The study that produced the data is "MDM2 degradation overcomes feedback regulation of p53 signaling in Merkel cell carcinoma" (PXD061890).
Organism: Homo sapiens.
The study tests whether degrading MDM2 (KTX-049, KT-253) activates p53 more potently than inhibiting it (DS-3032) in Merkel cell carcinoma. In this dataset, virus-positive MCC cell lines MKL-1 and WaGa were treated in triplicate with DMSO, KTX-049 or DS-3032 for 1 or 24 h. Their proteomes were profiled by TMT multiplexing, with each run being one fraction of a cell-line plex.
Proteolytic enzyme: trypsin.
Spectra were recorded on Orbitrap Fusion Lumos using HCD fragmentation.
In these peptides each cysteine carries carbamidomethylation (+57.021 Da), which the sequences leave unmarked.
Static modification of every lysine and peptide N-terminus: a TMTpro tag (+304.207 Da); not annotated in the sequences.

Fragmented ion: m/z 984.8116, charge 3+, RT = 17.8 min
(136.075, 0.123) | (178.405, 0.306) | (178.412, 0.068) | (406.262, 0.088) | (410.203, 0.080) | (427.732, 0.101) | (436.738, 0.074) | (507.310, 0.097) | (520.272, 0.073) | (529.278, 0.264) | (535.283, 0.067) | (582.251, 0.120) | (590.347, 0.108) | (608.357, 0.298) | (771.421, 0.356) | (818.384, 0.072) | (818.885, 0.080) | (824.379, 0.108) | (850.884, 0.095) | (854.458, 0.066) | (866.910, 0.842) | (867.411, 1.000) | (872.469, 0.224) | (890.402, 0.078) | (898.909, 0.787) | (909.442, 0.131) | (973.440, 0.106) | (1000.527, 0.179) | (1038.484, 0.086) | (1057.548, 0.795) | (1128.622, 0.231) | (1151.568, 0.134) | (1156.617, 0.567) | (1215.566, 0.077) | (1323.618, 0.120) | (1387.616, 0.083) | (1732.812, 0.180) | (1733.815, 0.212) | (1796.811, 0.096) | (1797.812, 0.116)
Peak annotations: y5 at 535.283 | y8 at 973.440 | y10 at 1215.566 | y12 at 1387.616 | y16 at 1796.811 | y16++ at 898.909 | b1 at 406.262 | b2 at 507.310 | b3 at 608.357 | b4 at 771.421 | b5 at 872.469 | b6 at 1000.527 | b7 at 1057.548 | b8 at 1156.617 | y8-CH4SO at 909.442 | y9-CH4SO at 1038.484 | y10-CH4SO at 1151.568 | y12-CH4SO at 1323.618 | y16-CH4SO at 1732.812 | y16-CH4SO++ at 866.910 | y16-NH3++ at 890.402 | b3-H2O at 590.347 | b5-H2O at 854.458 | a8 at 1128.622 | PPSQ internal at 410.203 | PPSQGD internal at 582.251 | imm Y at 136.075 | y16-CH4SO++ 13C at 867.411 | y16-CH4SO 13C at 1733.815 | y16 13C at 1797.812
Best match: TTTYTQGVPPSQGDLEYQM[+15.9949]STTAR 99%
Modifications: oxidation on M19
Precursor error: -0.5 ppm
Matched intensity: 86%
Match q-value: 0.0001
Protein match: Junction plakoglobin (JUP, P14923)
Residues the ladder does not order: P9-Q12, G13-D14, L15-E16, Y17-M19, S20-R24